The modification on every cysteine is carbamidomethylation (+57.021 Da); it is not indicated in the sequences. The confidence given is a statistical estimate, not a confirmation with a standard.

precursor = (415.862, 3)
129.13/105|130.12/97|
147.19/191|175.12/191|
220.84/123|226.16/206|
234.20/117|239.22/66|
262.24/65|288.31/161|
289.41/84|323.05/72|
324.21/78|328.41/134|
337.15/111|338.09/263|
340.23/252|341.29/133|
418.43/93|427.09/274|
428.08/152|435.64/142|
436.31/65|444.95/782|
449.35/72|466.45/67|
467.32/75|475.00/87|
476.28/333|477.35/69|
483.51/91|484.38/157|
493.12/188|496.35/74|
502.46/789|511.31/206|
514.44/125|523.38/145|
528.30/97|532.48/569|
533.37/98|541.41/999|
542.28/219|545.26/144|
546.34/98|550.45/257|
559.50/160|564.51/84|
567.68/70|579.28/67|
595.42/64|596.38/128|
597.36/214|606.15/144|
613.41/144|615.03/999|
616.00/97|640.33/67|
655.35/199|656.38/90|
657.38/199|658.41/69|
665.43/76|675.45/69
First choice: QNDSSTHTLDK
Assignment confidence: confident
Modifications: none
Elemental formula: C49H80N16O22
Calculated mass: 1244.5633 Da
Explained intensity: 43%
Precursor neutral mass: 1244.564 Da
Peak labels:
129.13/105 <y1-H2O>|130.12/97 <?>|
147.19/191 <y1>|175.12/191 <?>|
220.84/123 <?>|226.16/206 <b2-NH3>|
234.20/117 <?>|239.22/66 <?>|
262.24/65 <y2>|288.31/161 <?>|
289.41/84 <?>|323.05/72 <?>|
324.21/78 <?>|328.41/134 <?>|
337.15/111 <?>|338.09/263 <?>|
340.23/252 <b3-H2O>|341.29/133 <?>|
418.43/93 <?>|427.09/274 <?>|
428.08/152 <?>|435.64/142 <?>|
436.31/65 <?>|444.95/782 <y8++>|
449.35/72 <?>|466.45/67 <?>|
467.32/75 <?>|475.00/87 <?>|
476.28/333 <y4>|477.35/69 <y4 isotope>|
483.51/91 <?>|484.38/157 <?>|
493.12/188 <?>|496.35/74 <?>|
502.46/789 <y9++>|511.31/206 <?>|
514.44/125 <?>|523.38/145 <?>|
528.30/97 <?>|532.48/569 <b5>|
533.37/98 <b5 isotope>|541.41/999 <b10-H2O++>|
542.28/219 <?>|545.26/144 <?>|
546.34/98 <?>|550.45/257 <b10++ or y10-H2O++>|
559.50/160 <y10++>|564.51/84 <?>|
567.68/70 <?>|579.28/67 <?>|
595.42/64 <y5-H2O>|596.38/128 <?>|
597.36/214 <?>|606.15/144 <?>|
613.41/144 <y5>|615.03/999 <?>|
616.00/97 <?>|640.33/67 <?>|
655.35/199 <?>|656.38/90 <?>|
657.38/199 <?>|658.41/69 <?>|
665.43/76 <?>|675.45/69 <?>

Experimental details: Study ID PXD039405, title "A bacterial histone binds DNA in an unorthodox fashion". Sample conditions: organism: Bdellovibrio bacteriovorus; material: cells; extract: sucrose gradient top fraction (soluble cytosolic proteins); method: LTQ Orbitrap Velos, CID, 120 min stepped gradient. The sample was digested using trypsin. Fragmentation was carried out by CID. Fragments were measured at unit resolution, so match them within 0.5 m/z.